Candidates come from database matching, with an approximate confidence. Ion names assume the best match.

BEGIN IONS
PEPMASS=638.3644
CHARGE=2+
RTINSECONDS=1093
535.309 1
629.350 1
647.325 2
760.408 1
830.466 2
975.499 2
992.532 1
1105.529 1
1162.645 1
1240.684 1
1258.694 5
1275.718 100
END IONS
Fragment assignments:
  535.309 y4
  629.350 parent-H2O++
  647.325 y5-NH3
  760.408 y6-NH3
  975.499 y8-NH3
  992.532 y8
  1162.645 y10
  1275.718 parent
Matches:
1) IGLSQLEGFRR (confidence 0.90)
Elemental formula: C56H94N18O16
Calculated monoisotopic mass: 1274.7095 Da
Cleavages seen: 3 of 10
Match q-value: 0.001
From protein: Diacylglycerol lipase-alpha (Dagla, Q6WQJ1)
Location: 529-539
Precursor neutral mass: 1274.714 Da
Order taken from the database: G2-L3, S4-E7, G8-R11

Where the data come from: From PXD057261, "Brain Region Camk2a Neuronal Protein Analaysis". The sample under study is from Mus musculus. Brain tissue sonicated in urea/SDS lysis buffer, lipid and nucleic acid removal, pre-clearing, enrichment of azide-labelled proteins on DBCO agarose beads, digestion, desalting; nanoElute C18 25 cm, 32 min gradient, timsTOF Pro DDA-PASEF. Experimental condition: extract: BONCAT-labelled protein enrichment (DBCO beads). Protease for the digest: trypsin. Instrument: timsTOF Pro.